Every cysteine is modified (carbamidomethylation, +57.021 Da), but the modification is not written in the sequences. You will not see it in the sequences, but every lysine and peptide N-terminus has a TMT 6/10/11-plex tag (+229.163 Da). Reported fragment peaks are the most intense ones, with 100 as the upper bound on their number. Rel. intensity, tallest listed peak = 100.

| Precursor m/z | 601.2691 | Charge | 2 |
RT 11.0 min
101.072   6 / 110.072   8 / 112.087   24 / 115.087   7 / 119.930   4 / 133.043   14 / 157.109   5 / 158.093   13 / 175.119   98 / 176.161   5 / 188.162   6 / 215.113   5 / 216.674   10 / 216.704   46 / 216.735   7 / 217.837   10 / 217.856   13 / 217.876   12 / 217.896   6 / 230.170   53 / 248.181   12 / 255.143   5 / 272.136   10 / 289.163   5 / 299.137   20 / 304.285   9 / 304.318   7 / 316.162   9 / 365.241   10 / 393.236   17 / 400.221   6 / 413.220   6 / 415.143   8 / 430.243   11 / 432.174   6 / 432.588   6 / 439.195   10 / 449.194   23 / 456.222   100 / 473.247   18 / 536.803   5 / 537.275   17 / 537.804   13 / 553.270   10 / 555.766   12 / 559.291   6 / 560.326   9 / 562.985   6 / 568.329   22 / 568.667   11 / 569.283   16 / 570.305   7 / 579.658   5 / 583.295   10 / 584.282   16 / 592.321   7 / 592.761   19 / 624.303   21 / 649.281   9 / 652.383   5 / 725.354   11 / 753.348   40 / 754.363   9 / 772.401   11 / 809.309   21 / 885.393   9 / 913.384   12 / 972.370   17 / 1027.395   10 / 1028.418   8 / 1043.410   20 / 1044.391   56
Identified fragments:
| m/z | ion |
|---|---|
| 175.119 | y1 |
| 289.163 | y2 |
| 449.194 | y3 |
| 649.281 | y5 |
| 809.309 | y6 |
| 393.236 | b1 |
| 553.270 | b2 |
| 624.303 | b3 |
| 753.348 | b4 |
| 913.384 | b5 |
| 157.109 | y1-H2O |
| 158.093 | y1-NH3 |
| 272.136 | y2-NH3 |
| 432.174 | y3-NH3 |
| 365.241 | a1 |
| 725.354 | a4 |
| 592.761 | precursor-NH3 2+ |
| 112.087 | R-NH3 immonium |
| 133.043 | C(cam) immonium |
| 230.170 | tag ion |
Shortlist:
1) YCAECNR, 99%
Modified residues: only the fixed ones
Molecular formula: C45[13C]4H77N14[15N]O16S2
Calculated mass: 1200.5219 Da
Error: +1.5 ppm
Intensity explained: 38%
Bond coverage: 6 of 6
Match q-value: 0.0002
From protein: DnaJ homolog subfamily C member 14 (Dnajc14, Q5XIX0)
Location: 559-565
Taxon: Rattus norvegicus
Measured neutral mass: 1200.524 Da
Order not fixed by the main ion series: none

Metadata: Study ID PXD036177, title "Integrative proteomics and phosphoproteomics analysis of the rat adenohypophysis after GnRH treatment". Material from Rattus norvegicus was analysed. Conditions of this sample: material: adenohypophysis; multiplexed conditions: negative control and GnRH (gonadorelin) treated. Protease for the digest: trypsin. Note that the data were acquired on Q Exactive HF with HCD fragmentation.